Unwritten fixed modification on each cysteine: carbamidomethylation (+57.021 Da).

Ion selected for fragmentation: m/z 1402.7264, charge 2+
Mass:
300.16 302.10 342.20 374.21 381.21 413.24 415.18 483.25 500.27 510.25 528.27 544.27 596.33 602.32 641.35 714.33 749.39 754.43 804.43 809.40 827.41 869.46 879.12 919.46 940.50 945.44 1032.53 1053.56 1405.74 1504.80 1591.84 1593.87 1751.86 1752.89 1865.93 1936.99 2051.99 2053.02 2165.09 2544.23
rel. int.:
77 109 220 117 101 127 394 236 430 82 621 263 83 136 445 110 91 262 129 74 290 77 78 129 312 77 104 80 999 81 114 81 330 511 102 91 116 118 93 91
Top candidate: LGEDIILDAICSVPYLIDFIYAYK (secure)
Mods: only the fixed ones; Calculated mass: 2803.4394 Da; Precursor mass error: -0.4 ppm; Backbone bonds with an ion: 16 of 23; Measured neutral mass: 2803.438 Da
Annotation:
381.21 y3+ +AYK
544.27 y4+ +Y
804.43 y6+ +FI
919.46 y7+ +D
1032.53 y8+ +I
1405.74 y11+ +PYL
1504.80 y12+ +V
1591.84 y13+ +S
1751.86 y14+ +C
300.16 b3+ +LGE
415.18 b4+ +D
528.27 b5+ +I
641.35 b6+ +I
754.43 b7+ +L
869.46 b8+ +D
940.50 b9+ +A
510.25 b5-H2O+
500.27 a5+
302.10 int(GED)
342.20 int(DII)
374.21 int(PYL)
413.24 int(ILDA)
602.32 int(PYLID)
749.39 int(PYLIDF)

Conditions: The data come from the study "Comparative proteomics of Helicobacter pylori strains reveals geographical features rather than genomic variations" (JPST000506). Sample details: organism: Helicobacter pylori. Digest: trypsin.